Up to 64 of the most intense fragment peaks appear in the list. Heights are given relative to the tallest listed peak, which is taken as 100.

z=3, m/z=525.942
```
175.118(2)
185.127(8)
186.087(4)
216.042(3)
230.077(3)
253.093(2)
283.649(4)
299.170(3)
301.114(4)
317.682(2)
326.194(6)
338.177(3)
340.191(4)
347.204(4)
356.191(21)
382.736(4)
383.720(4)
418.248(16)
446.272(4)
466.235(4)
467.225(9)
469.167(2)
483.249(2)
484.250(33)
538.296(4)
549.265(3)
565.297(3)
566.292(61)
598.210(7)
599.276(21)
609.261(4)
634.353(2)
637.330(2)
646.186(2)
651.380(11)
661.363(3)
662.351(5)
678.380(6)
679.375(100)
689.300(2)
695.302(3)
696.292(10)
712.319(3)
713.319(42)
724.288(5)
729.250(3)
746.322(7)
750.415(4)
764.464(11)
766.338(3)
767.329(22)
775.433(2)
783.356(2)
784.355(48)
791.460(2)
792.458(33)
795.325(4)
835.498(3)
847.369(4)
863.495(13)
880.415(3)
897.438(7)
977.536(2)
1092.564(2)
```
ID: NGR(+10.01)VEIIANDQGNR(+10.01)
Conf.: secure
Modified residues: a heavy SILAC label on R3 and a heavy SILAC label on R14
Chemical formula: C50[13C]12H106N16[15N]8O23
Monoisotopic mass: 1574.8028 Da
Bonds covered: 10 of 13
From protein: Endoplasmic reticulum chaperone BiP (HSPA5, P11021)
Organism: Homo sapiens
Observed mass: 1574.804 Da
Peak annotations: {"b6": 679.375, "b5": 566.292, "y7": 784.355, "y6": 713.319, "y4": 484.250, "b7": 792.458, "y7-17": 767.329, "y5": 599.276, "y3": 356.191, "b8": 863.495, "a6": 651.380, "a7": 764.464, "y6-17": 696.292, "y4-17": 467.225, "y1": 185.127, "y8": 897.438, "b6-17": 662.351, "y4-18": 466.235, "a5": 538.296, "internal-AN": 186.087, "b5(2+)": 283.649, "internal-AND": 301.114, "b6(2+)": 340.191, "a8": 835.498, "b3": 338.177, "y8-17": 880.415, "y6-18": 695.302, "b6-18": 661.363, "y2": 299.170, "b5-17": 549.265, "internal-ND": 230.077, "b9": 977.536, "b7-17": 775.433, "b10": 1092.564}

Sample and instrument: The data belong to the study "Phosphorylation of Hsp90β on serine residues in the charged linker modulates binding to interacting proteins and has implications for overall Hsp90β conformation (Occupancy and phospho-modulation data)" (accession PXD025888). Organism(s): Homo sapiens. Mass spectrometer: Orbitrap Fusion.